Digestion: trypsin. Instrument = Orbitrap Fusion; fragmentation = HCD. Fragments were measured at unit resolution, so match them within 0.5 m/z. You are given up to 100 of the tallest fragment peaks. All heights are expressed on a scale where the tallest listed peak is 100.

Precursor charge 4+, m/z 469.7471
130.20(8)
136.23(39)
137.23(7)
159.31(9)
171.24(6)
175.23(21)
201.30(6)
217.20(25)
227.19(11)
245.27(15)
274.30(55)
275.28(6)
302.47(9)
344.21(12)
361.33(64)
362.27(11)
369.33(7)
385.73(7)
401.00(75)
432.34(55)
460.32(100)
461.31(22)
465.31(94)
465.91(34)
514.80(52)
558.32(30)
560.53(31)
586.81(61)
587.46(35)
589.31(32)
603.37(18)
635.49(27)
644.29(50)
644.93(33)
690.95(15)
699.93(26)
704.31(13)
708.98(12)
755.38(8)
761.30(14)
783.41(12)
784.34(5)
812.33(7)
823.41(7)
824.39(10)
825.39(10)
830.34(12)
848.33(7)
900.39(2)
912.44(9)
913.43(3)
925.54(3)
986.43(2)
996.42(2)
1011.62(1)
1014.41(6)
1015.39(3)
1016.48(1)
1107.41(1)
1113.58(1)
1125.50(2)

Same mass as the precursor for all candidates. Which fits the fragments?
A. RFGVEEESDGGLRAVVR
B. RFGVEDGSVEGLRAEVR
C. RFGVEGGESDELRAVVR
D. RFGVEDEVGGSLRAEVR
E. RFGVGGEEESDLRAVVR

B - RFGVEDGSVEGLRAEVR. Matched b and y ions per candidate: 12 for A, 16 for B, 10 for C, 11 for D and 8 for E.

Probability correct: 0.99
Fragment annotation:
  175.23 y1
  274.30 y2
  344.21 b3-NH3
  361.33 b3
  362.27 b3 isotope
  401.00 y7 2+
  460.32 b4
  461.31 b4 isotope
  514.80 y9 2+
  558.32 y10 2+
  586.81 y11 2+
  589.31 b5
  635.49 y12-H2O 2+
  644.29 y12 2+
  699.93 y13-H2O 2+
  704.31 b6
  708.98 y13 2+
  761.30 b7
  783.41 y7-NH3
  784.34 y7-NH3 isotope
  848.33 b8